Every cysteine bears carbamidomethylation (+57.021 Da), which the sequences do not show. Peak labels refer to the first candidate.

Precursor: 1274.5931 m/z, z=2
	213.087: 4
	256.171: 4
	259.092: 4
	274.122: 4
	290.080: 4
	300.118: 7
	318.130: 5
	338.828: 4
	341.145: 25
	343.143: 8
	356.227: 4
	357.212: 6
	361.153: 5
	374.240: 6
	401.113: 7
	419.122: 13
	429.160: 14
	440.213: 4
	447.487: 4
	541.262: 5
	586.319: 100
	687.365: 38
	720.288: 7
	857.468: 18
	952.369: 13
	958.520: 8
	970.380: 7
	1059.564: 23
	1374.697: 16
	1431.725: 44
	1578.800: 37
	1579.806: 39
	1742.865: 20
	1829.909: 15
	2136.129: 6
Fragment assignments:
| m/z | ion |
|---|---|
| 374.240 | y3 |
| 586.319 | y5 |
| 687.365 | y6 |
| 857.468 | y8 |
| 958.520 | y9 |
| 1059.564 | y10 |
| 1374.697 | y13 |
| 1431.725 | y14 |
| 1578.800 | y15 |
| 318.130 | b3 |
| 720.288 | b6 |
| 970.380 | b8 |
| 356.227 | y3-H2O |
| 357.212 | y3-NH3 |
| 300.118 | b3-H2O |
| 429.160 | b4-H2O |
| 952.369 | b8-H2O |
| 213.087 | int. PD |
| 259.092 | int. EE |
| 274.122 | int. CL |
| 290.080 | int. EC |
| 341.145 | int. PDQ |
| 343.143 | int. CLS-H2O |
| 361.153 | int. CLS |
| 401.113 | int. EEC-H2O |
| 419.122 | int. EEC |
| 440.213 | int. PDQV |
| 1579.806 | y15 M+1 |
Top hit: STEECLSYFGVSETTGLTPDQVK
Confidence in the match: confident
Error: +1.2 ppm | Protein: Sarcoplasmic/endoplasmic reticulum calcium ATPase 1 (Atp2a1, Q8R429) | Species: Mus musculus | Observed mass: 2547.172 Da

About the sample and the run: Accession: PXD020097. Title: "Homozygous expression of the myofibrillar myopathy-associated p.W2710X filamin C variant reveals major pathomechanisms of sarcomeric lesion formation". The sample analysed here came from Mus musculus. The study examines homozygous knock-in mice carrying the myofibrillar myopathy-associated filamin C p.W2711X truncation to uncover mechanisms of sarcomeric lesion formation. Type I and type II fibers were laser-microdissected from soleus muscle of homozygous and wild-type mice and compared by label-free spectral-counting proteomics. Sample details: material: soleus muscle fiber sarcoplasm, laser-microdissected; extract: tryptic digest. Protein cleavage by trypsin. Measured on Q Exactive.